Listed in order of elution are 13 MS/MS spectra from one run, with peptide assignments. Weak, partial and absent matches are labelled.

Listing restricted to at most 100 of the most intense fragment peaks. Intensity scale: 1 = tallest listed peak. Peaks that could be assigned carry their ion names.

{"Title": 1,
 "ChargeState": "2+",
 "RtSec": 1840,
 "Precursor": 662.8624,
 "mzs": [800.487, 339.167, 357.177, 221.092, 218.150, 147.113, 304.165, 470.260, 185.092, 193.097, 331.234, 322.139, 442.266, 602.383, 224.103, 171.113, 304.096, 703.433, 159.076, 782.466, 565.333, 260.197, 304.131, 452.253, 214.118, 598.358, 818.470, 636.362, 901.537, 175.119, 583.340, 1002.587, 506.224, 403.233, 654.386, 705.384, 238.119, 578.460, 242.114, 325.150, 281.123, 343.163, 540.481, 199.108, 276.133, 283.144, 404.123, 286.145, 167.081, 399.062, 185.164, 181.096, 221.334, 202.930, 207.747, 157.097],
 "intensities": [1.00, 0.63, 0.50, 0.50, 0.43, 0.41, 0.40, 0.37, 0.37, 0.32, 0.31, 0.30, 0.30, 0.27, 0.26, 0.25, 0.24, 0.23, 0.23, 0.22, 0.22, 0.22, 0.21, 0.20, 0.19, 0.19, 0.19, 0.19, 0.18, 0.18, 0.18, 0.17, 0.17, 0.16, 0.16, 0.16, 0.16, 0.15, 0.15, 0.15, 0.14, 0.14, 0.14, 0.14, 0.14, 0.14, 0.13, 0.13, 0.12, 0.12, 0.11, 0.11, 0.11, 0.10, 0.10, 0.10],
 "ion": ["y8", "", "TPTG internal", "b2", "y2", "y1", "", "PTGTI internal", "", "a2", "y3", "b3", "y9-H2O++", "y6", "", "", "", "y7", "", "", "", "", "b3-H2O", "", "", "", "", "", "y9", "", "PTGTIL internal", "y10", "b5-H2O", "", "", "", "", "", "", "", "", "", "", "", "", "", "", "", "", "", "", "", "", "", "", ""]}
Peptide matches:
* YGTTTPTGTILAK selected as M+1, almost certain, 99%

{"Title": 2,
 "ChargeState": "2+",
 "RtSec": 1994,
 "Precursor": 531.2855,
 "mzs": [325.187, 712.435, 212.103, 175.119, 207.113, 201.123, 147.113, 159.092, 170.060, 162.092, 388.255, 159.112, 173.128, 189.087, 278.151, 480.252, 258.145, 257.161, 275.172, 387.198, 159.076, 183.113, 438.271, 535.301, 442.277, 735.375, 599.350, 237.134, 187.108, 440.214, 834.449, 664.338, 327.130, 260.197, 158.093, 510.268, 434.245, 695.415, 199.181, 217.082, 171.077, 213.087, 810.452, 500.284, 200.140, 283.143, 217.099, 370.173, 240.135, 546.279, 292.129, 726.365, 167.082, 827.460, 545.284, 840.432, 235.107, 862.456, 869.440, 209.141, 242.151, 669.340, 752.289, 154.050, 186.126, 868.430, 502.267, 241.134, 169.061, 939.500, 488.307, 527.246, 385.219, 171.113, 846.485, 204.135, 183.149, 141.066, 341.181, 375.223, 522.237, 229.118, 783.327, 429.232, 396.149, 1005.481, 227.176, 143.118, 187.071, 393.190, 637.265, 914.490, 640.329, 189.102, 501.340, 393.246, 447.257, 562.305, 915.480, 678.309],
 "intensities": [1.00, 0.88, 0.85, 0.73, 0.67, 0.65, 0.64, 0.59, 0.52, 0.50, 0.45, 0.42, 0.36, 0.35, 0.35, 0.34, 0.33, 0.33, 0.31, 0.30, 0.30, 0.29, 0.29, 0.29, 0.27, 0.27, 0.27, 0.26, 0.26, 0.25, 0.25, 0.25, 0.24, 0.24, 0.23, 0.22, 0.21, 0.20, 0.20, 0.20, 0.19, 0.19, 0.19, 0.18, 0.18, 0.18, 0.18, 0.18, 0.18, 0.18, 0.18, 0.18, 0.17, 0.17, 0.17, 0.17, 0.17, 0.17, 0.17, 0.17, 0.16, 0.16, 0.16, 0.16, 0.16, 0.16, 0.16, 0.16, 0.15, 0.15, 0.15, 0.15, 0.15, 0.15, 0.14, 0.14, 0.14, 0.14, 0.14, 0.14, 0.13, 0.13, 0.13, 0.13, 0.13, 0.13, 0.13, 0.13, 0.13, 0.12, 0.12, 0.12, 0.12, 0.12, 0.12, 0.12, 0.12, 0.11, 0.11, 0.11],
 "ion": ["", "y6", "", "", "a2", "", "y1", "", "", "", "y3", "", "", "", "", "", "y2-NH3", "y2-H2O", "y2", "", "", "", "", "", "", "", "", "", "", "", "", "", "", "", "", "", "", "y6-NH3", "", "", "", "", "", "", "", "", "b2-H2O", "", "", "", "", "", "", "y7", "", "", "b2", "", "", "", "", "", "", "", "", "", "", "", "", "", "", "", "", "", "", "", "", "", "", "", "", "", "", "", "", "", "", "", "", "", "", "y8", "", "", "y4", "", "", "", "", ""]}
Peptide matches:
* FSDPNLLQK, almost certain, 99%

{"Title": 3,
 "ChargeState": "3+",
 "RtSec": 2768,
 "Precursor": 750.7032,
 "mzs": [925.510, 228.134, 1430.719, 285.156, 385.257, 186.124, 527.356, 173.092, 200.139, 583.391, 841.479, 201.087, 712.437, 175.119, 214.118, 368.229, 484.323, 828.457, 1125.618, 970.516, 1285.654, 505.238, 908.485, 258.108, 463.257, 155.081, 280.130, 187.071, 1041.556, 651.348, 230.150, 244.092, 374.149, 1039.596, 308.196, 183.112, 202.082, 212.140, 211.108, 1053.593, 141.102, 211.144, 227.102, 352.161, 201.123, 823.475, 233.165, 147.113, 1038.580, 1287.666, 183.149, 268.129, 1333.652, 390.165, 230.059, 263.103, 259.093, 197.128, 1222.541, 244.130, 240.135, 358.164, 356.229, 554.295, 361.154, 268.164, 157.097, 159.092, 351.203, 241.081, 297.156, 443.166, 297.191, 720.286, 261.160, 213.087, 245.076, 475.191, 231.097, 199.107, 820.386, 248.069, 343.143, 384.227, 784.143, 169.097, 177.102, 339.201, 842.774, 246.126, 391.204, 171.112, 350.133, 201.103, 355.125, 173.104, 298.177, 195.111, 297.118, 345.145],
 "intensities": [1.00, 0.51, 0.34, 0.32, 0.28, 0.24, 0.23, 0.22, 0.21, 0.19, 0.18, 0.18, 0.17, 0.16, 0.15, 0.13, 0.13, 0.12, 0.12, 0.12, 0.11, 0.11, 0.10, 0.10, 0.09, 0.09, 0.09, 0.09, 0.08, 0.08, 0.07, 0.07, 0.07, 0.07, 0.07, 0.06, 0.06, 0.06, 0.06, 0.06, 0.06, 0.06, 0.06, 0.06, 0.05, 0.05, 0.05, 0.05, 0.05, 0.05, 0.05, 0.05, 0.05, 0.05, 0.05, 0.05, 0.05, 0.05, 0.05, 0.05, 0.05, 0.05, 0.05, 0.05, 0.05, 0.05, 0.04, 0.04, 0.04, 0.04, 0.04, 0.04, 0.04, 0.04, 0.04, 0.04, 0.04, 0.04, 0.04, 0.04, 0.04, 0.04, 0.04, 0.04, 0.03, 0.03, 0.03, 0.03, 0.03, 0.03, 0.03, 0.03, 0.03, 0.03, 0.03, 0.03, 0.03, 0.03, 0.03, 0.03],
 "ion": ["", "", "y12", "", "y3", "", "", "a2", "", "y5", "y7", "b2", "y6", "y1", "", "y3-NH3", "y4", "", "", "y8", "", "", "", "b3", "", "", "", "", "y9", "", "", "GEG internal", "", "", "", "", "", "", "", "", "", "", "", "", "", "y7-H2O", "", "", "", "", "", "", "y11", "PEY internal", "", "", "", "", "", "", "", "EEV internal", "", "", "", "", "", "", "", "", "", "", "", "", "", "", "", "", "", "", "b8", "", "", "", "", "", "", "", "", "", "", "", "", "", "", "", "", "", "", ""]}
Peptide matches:
* AEGEGFTKPEYAEEEVVPLR, almost certain, 99%

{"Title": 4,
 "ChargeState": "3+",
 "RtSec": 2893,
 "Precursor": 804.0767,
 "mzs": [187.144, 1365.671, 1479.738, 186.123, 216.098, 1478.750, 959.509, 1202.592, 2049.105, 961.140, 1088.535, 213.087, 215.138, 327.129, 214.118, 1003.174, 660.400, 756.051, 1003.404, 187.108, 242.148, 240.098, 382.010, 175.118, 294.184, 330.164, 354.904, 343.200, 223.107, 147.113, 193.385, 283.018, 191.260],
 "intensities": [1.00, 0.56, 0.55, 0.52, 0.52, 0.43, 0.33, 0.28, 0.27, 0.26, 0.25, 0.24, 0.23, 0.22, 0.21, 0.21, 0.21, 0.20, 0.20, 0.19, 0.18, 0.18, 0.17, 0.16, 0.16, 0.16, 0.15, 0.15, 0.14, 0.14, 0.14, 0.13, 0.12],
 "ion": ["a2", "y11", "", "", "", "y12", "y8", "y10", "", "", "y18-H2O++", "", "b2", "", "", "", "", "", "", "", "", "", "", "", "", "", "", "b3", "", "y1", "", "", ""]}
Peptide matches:
* TLQQSQMIIYNESTEELRPK selected as M+2, highly likely, 90%

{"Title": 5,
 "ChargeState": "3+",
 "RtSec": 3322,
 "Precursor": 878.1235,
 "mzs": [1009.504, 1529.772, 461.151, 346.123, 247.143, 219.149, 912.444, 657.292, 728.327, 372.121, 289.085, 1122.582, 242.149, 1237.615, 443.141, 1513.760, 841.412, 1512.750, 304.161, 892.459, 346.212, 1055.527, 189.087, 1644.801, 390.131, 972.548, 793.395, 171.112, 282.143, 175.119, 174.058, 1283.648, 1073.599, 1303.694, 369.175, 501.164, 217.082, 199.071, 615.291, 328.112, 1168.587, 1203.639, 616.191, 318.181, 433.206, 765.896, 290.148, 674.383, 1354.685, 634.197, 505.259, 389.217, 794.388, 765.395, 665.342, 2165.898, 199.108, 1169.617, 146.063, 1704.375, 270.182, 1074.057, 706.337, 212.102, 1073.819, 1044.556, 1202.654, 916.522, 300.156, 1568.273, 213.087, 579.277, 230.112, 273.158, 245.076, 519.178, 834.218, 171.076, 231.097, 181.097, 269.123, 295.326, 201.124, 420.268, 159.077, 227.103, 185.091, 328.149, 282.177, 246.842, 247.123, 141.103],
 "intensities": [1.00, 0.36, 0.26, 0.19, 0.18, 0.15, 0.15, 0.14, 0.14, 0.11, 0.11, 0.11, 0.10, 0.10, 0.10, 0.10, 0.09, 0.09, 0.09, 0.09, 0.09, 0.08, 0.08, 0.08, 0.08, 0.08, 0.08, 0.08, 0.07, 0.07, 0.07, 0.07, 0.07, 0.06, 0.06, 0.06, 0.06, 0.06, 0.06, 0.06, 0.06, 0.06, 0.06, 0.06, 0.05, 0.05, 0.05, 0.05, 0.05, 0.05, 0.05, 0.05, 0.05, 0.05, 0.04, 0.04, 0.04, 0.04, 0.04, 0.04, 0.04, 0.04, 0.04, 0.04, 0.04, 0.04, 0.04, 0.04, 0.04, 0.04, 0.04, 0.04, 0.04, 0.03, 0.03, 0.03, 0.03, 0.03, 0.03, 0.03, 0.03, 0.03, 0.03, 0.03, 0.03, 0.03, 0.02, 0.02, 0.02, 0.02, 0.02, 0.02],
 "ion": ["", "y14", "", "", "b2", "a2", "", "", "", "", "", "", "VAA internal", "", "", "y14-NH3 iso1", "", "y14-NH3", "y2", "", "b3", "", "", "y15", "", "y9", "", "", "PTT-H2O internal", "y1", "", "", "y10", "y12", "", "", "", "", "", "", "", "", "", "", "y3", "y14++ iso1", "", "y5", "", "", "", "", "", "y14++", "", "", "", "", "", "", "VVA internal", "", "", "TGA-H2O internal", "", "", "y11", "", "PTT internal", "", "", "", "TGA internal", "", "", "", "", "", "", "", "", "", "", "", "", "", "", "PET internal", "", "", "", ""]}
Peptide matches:
* FVVAAPTTSIDPETETGAGIKIEER selected as M+1, almost certain, 99%

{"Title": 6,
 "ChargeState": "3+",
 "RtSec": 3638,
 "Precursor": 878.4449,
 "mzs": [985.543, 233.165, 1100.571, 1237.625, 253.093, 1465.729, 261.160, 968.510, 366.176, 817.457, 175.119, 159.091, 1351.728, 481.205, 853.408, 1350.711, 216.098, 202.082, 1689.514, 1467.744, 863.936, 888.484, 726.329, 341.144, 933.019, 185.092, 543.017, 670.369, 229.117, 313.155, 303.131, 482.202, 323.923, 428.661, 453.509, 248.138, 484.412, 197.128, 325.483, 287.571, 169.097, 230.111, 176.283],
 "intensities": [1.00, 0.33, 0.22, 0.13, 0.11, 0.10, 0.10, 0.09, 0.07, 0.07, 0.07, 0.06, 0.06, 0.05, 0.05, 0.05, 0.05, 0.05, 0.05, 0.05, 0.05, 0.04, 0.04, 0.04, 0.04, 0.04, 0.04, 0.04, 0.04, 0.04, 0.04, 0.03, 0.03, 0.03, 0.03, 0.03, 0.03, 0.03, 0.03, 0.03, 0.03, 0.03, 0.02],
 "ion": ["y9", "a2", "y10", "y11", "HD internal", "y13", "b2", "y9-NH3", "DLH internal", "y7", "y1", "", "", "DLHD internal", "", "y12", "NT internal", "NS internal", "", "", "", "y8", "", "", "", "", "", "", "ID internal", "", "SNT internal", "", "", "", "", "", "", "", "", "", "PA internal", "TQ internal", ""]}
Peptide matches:
* FLNSNTTQFIDLHDPATNNLVTR selected as M+2, highly likely, 90%

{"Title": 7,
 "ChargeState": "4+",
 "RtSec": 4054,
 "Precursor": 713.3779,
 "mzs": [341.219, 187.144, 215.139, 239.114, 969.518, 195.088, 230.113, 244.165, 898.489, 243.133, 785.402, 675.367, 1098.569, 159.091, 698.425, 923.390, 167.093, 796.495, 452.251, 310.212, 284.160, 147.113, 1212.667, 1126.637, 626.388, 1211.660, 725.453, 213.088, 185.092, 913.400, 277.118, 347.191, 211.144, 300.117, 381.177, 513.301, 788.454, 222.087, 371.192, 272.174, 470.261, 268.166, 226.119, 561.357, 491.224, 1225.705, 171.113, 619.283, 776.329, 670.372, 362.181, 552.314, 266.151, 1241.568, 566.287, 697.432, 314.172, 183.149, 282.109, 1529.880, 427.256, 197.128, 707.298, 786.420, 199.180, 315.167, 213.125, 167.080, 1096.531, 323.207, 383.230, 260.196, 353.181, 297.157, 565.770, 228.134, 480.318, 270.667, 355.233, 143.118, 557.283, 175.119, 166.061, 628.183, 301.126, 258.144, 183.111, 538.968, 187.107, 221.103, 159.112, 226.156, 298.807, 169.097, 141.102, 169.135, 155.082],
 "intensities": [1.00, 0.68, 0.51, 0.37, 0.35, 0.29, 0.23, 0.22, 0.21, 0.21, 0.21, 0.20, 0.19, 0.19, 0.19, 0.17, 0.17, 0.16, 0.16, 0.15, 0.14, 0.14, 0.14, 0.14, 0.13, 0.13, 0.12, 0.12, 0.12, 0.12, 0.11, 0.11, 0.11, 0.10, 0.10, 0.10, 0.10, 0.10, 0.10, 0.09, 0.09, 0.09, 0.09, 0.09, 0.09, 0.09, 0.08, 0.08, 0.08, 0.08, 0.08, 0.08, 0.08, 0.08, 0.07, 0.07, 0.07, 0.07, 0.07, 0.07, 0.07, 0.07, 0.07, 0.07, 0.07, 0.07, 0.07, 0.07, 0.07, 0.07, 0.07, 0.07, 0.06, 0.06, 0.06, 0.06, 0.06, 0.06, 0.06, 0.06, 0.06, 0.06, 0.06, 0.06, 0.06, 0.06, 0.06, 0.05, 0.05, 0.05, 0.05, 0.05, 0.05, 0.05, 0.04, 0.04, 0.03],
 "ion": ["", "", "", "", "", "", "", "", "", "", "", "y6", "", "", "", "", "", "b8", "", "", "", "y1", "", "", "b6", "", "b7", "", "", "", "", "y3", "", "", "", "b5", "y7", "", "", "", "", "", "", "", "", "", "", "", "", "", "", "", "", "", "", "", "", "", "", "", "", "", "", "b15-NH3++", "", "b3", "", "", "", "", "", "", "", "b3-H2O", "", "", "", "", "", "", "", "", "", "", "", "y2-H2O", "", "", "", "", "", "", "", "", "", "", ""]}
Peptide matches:
* ADKVVLVAYLDASDKASSEVLTQVAEK selected as M+1, highly likely, 90%

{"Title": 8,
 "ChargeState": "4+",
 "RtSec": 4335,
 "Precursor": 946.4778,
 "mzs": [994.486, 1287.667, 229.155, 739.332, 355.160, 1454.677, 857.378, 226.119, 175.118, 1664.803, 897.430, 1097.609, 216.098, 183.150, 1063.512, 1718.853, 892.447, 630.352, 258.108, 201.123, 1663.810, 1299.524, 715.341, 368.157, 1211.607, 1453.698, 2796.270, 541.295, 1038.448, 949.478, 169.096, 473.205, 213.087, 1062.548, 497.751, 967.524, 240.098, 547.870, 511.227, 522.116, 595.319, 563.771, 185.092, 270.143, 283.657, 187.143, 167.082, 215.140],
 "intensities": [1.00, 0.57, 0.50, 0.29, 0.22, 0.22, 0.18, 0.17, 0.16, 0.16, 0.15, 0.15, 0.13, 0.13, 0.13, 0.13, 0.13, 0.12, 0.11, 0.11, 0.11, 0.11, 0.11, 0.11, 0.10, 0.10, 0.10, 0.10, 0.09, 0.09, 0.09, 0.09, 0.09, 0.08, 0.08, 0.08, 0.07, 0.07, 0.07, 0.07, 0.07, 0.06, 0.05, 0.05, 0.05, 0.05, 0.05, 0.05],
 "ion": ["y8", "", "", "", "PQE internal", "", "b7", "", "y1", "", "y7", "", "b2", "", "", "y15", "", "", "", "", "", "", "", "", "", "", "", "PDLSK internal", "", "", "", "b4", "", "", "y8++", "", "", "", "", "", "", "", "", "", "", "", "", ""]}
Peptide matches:
* SQQEQQQPQEPTPDLSKLPDLTQGIPSTLEYER selected as M+2, about even, 60%

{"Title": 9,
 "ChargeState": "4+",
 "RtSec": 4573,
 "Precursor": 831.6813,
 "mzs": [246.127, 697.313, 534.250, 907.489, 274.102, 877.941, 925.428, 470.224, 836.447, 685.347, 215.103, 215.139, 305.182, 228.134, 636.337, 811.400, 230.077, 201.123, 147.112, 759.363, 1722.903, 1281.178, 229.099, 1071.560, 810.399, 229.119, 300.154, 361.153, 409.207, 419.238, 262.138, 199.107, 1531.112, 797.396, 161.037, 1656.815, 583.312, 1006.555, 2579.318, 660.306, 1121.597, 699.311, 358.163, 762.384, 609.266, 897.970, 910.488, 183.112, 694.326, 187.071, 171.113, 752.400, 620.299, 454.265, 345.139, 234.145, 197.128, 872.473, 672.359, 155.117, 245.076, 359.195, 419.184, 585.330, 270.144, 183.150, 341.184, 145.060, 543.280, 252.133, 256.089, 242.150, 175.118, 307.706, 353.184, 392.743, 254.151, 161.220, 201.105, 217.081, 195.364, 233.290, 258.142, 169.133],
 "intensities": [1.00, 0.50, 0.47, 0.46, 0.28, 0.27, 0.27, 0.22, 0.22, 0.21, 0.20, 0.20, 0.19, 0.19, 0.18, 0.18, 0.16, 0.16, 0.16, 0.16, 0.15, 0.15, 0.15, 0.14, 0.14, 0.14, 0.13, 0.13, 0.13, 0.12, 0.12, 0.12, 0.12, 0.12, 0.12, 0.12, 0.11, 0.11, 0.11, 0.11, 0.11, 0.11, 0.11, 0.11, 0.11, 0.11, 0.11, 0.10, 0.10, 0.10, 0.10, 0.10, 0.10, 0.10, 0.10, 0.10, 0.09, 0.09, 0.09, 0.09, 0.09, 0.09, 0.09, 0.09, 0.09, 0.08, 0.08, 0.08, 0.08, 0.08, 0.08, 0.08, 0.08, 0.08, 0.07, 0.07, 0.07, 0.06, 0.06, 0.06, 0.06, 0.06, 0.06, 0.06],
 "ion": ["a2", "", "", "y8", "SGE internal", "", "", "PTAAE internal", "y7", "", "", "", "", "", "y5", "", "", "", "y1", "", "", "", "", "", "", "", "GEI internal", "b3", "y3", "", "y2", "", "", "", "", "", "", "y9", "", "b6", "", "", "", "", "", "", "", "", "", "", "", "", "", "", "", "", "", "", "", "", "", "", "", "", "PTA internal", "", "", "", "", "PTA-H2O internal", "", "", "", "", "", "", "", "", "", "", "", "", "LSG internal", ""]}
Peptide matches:
* C(+57.02)LSGEITPTAAEIKEKTDELQVASLNLFDK selected as M+3, highly likely, 90%

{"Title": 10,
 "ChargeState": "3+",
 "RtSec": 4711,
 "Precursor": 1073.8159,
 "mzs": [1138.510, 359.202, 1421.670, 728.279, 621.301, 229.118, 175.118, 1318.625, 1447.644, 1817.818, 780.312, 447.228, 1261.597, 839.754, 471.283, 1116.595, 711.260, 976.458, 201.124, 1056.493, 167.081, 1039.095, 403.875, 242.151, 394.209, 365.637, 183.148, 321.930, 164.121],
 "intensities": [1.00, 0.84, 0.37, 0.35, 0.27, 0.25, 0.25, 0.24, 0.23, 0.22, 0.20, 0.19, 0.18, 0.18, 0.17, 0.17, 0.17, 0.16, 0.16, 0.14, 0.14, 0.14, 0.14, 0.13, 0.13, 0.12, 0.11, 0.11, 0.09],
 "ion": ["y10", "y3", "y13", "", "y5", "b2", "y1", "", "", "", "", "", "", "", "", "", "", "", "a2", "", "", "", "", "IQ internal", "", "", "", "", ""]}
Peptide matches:
* DLIQEDEVQPGTNENDPSVPSAFDFDPSR selected as M+1, less likely, 35%
* DLIQEDEVQPGTN(+0.98)ENDPSVPSAFDFDPSR, less likely, 10%
* DLIQEDEVQPGTNEN(+0.98)DPSVPSAFDFDPSR, less likely, 5%

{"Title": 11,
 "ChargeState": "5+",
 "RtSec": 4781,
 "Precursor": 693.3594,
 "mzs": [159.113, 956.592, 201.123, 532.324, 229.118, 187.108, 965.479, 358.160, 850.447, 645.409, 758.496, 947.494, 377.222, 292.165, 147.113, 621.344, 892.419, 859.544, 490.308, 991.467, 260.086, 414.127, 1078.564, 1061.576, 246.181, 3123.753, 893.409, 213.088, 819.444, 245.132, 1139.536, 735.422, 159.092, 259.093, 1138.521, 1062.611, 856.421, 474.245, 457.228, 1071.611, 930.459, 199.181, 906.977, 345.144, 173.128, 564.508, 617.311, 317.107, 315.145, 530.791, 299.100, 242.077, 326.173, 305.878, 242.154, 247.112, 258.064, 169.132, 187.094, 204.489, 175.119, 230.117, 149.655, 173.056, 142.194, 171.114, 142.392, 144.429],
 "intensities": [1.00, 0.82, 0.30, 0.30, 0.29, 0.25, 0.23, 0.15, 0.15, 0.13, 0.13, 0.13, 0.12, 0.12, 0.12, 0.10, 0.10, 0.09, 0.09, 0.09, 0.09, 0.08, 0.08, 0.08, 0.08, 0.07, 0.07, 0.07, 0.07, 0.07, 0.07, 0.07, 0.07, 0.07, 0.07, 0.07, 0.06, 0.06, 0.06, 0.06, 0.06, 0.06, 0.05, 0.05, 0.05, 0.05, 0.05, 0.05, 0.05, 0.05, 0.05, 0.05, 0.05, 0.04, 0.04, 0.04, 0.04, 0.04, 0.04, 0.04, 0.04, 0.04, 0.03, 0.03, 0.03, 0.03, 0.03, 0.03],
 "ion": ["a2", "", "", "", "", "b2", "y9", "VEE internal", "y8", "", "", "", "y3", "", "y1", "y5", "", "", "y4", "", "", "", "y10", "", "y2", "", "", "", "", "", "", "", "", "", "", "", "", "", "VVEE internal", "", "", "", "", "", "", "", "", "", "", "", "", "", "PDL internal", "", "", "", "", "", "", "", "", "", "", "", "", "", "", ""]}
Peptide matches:
* SVVEEVYKNEFPDLKVEHQLIDSAAMIMVK selected as M+1, highly likely, 85%

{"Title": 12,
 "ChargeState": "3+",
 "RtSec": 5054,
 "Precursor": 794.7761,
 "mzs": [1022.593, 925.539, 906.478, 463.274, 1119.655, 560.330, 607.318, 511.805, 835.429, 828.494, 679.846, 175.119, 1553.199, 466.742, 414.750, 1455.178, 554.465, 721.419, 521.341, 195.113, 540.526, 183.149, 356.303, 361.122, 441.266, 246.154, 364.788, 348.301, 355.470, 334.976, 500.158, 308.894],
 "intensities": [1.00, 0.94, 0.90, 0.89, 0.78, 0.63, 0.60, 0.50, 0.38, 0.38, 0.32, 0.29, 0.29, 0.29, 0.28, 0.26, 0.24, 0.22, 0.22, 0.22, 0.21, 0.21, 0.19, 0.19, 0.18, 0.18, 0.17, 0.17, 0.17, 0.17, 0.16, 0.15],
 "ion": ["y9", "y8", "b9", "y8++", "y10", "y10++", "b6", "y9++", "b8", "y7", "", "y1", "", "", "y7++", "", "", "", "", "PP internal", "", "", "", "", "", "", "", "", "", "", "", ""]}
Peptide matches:
* N(+0.98)GLIHAIDAPLFPPPPQTTILR, highly likely, 85%

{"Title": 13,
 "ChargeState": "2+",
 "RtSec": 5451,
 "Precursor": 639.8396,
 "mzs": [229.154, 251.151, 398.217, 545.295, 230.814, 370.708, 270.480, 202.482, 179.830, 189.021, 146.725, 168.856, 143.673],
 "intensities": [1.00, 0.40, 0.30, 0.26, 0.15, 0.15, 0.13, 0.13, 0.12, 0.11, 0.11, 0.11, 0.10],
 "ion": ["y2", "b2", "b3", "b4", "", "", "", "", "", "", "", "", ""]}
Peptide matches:
* LHFFMVGFAPL, more likely than not, 75%

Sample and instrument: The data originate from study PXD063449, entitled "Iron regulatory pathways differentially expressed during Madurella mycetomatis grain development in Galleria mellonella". Taxon: Madurella mycetomatis. Sample details: strain: MM55; material: mycelia; treatment: iron limitation; time: 7 days; medium: iron-deplete yeast nitrogen base with glucose and glutamine, pH 6.5; extract: SDS lysate, FASP tryptic digest. Peptides were produced with trypsin as the protease. Instrument: Q Exactive; fragmentation: HCD.